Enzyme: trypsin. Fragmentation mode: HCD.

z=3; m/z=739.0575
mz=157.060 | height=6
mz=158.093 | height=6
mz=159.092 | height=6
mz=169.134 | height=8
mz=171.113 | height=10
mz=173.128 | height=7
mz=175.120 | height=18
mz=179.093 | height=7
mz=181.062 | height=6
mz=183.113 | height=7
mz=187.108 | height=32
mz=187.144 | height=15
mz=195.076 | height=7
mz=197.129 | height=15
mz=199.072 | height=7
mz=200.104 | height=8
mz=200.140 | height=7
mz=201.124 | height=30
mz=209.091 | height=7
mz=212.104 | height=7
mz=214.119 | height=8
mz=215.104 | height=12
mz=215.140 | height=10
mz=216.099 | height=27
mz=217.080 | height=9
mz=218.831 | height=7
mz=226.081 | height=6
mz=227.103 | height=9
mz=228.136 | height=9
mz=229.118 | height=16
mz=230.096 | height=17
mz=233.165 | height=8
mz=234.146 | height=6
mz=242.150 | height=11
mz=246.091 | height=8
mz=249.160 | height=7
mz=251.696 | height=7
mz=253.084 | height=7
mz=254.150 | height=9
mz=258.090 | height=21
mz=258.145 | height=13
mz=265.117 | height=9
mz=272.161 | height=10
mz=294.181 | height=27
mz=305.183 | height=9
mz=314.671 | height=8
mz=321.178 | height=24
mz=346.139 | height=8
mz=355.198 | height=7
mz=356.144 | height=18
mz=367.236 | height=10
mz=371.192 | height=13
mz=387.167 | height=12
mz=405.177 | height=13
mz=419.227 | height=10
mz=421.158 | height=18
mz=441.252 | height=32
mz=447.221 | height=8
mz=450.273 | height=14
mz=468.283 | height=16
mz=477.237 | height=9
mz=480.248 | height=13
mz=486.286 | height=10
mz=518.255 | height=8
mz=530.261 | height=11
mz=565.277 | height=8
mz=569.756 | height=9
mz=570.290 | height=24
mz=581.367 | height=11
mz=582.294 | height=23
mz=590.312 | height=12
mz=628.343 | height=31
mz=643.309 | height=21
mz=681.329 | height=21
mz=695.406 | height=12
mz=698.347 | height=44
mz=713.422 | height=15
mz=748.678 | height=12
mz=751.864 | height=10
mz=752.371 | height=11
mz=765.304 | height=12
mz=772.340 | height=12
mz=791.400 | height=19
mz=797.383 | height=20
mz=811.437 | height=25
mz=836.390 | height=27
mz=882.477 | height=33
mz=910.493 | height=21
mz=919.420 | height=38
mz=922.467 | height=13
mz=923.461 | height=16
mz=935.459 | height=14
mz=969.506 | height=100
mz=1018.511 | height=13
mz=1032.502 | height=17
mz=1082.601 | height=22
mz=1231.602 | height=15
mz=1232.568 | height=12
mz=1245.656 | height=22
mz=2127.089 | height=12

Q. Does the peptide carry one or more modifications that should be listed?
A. Yes, it bears carbamidomethylation on C9.

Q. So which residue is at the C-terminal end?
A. Lysine (K).

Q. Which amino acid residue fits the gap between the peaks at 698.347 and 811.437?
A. Subtraction gives 113.090, which matches the residue mass of leucine or isoleucine (L/I) (113.084).

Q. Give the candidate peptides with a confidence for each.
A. LGLTTINPC(cam)YLSAIQEFFK
Confidence in the match: probable, 95%
Also possible: none

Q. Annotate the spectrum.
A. 171.11 b2, 254.15 internal GLT-18, 272.16 internal GLT, 294.18 y2, 367.24 b4-18, 371.19 internal IQE, 387.17 internal QEF-18, 405.18 internal QEF, 421.16 internal PC(cam)Y, 441.25 y3, 468.28 b5-18, 486.29 b5, 570.29 y4, 581.37 b6-18, 681.33 y5-17, 695.41 b7-18, 698.35 y5, 713.42 b7, 751.86 y12^2, 752.37 y12^2+i, 811.44 y6, 882.48 y7, 969.51 y8, 1082.60 y9, 1245.66 y10

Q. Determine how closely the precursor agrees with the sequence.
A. Referenced to the computed m/z of 739.0538, the error is +5.0 ppm.

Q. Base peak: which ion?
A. Ion: y8. m/z: 969.506. Corresponds to the last 8 residues (SAIQEFFK), charge 1+.